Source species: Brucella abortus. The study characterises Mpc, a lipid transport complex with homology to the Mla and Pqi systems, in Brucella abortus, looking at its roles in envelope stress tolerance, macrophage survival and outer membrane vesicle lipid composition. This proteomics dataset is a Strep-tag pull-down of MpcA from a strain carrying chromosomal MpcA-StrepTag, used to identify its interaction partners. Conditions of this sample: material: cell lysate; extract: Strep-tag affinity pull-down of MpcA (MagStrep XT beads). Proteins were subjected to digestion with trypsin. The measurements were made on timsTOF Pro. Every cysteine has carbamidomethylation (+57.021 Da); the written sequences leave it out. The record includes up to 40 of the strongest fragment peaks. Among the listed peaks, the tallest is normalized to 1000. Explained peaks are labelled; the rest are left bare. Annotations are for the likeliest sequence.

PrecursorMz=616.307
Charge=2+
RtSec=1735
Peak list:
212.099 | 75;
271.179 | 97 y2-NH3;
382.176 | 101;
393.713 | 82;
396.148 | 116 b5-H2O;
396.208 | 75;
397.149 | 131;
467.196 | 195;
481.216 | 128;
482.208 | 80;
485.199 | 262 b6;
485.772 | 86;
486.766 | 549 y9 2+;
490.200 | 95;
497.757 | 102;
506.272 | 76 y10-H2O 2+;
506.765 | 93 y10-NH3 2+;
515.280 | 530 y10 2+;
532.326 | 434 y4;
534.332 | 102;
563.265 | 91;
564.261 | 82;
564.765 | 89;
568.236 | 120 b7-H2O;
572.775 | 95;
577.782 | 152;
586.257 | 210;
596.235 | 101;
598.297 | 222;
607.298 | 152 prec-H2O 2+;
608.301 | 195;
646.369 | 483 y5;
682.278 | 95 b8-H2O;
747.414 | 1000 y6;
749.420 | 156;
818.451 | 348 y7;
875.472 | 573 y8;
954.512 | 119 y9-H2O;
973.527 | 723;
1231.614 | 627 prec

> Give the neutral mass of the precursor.
1230.599 Da, from (m/z − 1.00728) × 2.

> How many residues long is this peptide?
12 residues.

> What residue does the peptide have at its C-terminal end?
Residue: arginine (R).

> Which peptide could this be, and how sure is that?
SDGPGATNPFIR, almost certain

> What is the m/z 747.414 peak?
What appears at m/z 747.414 is y6, namely the last 6 residues (TNPFIR), charge 1+.

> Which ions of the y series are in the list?
y4, y5, y6, y7, y8, y9 and y10.